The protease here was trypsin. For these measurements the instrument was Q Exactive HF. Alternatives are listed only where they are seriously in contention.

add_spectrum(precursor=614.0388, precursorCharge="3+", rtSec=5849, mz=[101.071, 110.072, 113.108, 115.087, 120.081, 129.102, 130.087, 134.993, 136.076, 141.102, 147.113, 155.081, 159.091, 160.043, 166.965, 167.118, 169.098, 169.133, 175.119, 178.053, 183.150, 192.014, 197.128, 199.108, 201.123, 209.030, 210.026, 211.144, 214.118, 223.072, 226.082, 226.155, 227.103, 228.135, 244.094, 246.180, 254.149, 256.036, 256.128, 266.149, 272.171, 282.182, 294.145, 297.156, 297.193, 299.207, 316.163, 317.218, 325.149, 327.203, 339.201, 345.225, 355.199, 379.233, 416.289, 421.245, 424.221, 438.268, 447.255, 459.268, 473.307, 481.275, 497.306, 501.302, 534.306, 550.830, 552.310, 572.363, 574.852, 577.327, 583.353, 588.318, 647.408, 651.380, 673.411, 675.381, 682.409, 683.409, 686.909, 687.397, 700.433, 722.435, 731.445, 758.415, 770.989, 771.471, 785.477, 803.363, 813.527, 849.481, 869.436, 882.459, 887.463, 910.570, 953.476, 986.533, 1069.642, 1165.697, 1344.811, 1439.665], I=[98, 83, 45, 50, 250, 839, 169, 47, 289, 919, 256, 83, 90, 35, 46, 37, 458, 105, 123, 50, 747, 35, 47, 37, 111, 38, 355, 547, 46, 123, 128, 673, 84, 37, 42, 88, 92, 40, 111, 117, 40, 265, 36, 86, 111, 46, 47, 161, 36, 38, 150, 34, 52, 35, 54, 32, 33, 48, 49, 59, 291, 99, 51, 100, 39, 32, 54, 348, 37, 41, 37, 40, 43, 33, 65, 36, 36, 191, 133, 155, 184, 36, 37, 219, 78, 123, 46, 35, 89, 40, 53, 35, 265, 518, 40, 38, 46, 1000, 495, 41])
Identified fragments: 101.071 = imm(Q); 129.102 = y1-18; 130.087 = y1-17; 141.102 = a2; 147.113 = y1; 169.098 = b2; 214.118 = int GVG; 256.128 = int PGT; 266.149 = b3; 282.182 = int APL; 297.193 = int APK; 299.207 = y3-18; 317.218 = y3; 327.203 = int GVGL; 339.201 = int PLQ; 379.233 = b4; 416.289 = y4; 473.307 = y5; 481.275 = int PKPGT; 497.306 = y10-18^2; 583.353 = y12^2; 647.408 = y13^2; 683.409 = y7-17; 686.909 = y14-18^2; 700.433 = y7; 722.435 = y15-18^2; 731.445 = y15^2; 813.527 = y8; 910.570 = y9; 1165.697 = y12
Putative IDs:
1. (+26)-AAPLAPKPGTPLQVGVGLK, 0.90
Calculated mass: 1839.0982 Da
Mass error: -2.0 ppm
Bonds covered: 12 of 18
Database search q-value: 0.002